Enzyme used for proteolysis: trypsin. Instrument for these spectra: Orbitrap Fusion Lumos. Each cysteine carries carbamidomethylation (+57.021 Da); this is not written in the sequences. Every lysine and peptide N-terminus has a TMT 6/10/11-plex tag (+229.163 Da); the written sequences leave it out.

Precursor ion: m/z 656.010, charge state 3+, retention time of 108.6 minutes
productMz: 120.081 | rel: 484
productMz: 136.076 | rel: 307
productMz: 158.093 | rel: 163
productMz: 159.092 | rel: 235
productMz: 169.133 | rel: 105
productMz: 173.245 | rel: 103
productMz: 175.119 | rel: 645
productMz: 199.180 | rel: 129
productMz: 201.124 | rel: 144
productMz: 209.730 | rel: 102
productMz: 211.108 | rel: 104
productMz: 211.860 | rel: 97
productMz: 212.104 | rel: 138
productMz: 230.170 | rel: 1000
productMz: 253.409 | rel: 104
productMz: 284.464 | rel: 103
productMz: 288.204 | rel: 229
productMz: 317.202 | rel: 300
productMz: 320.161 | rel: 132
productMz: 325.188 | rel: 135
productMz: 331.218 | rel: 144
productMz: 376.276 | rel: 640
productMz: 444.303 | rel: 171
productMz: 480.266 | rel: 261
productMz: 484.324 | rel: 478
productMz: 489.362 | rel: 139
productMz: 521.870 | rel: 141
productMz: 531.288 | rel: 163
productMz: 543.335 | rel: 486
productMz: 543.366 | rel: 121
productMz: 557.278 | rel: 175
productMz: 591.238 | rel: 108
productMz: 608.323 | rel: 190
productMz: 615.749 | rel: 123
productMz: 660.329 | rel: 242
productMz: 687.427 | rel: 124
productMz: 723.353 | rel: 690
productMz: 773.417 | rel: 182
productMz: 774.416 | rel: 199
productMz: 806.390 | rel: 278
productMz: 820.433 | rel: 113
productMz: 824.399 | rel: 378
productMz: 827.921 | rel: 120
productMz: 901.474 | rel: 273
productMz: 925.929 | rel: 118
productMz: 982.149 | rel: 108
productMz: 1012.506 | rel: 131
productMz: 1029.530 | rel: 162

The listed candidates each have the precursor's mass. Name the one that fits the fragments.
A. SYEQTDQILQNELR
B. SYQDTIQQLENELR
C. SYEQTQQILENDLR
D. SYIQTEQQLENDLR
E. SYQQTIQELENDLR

Option: B; peptide: SYQDTIQQLENELR. b and y ions that find a matching peak: 5 for A, 12 for B, 4 for C, 4 for D and 5 for E.

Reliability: 99%
Assigned peaks: 230.170 -> intact tag | 723.353 -> b(4)+ | 175.119 -> y(1)+ | 824.399 -> b(5)+ | 136.076 -> imm(Y) | 317.202 -> b(1)+ | 806.390 -> b(5)-H2O+ | 901.474 -> y(7)+ | 480.266 -> b(2)+ | 660.329 -> y(5)+ | 288.204 -> y(2)+ | 608.323 -> b(3)+ | 773.417 -> y(6)+ | 158.093 -> y(1)-NH3+ | 531.288 -> y(4)+ | 1029.530 -> y(8)+ | 1012.506 -> y(8)-NH3+